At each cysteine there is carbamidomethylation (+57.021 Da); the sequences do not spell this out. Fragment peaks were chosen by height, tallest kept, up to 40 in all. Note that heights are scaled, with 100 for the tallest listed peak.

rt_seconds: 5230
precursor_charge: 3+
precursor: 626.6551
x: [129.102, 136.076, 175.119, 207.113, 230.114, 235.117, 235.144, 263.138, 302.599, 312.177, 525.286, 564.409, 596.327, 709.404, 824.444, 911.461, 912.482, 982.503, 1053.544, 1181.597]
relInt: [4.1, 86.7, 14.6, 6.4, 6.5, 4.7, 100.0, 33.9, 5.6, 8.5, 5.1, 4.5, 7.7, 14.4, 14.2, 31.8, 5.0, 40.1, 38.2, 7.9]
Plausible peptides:
1. YVVSFTQAASDLANVHR [very high]
Modifications: none; Precursor error: +0.2 ppm; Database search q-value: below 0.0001
Ion assignments:
y1	175.119
y2	312.177
y4	525.286
y5	596.327
y6	709.404
y7	824.444
y8	911.461
y9	982.503
y10	1053.544
y11	1181.597
b2	263.138
a2	235.144
internal TQ	230.114
imm Y	136.076

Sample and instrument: The sample was prepared from Microbacterium sp. Sample details: strain: Viu2A. The peptides result from digestion with trypsin. Which instrument? Q Exactive HF.